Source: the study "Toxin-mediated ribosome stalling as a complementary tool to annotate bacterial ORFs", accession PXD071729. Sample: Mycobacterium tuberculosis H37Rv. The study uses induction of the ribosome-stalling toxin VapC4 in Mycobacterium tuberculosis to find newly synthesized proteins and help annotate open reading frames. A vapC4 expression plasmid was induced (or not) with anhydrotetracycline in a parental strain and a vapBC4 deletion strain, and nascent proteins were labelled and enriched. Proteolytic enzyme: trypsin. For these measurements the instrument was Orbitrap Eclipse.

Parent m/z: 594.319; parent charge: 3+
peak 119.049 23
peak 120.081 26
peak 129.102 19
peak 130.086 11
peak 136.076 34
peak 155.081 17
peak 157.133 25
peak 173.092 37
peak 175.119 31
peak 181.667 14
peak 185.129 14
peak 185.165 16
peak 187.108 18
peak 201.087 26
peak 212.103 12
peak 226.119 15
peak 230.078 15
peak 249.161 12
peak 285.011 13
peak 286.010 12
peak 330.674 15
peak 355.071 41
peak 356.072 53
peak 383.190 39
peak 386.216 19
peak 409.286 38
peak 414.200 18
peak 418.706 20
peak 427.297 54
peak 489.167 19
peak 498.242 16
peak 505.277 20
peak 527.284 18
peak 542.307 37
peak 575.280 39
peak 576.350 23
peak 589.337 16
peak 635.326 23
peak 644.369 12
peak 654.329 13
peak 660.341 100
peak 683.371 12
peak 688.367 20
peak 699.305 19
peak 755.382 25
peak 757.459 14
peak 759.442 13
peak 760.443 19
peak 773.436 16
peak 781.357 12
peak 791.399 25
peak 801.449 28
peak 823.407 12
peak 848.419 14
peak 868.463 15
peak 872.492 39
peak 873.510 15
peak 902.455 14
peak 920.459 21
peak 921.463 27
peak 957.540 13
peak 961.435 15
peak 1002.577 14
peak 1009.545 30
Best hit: LEQLAGAPVSC(+57.02)IGVGPGR
Match probability: 90%
Modifications: carbamidomethylation on C11 | Intensity explained: 8% | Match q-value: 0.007 | Protein match: Adenylosuccinate synthetase (purA, P9WHN3) | Location: 401-418 | Organism: Mycobacterium tuberculosis | Measured neutral mass: 1779.935 Da
Labelled peaks:
ion	m/z
y1	175.119
y4	386.216
y6	542.307
b7	683.371
y9	902.455
Apparently also in the isolation window: AEAGDTDIHALLPESSR, 3+, precursor 594.63. Ions: b2 201.087, y5 575.280, y6 688.367, y7 801.449, y8 872.492, y9 1009.545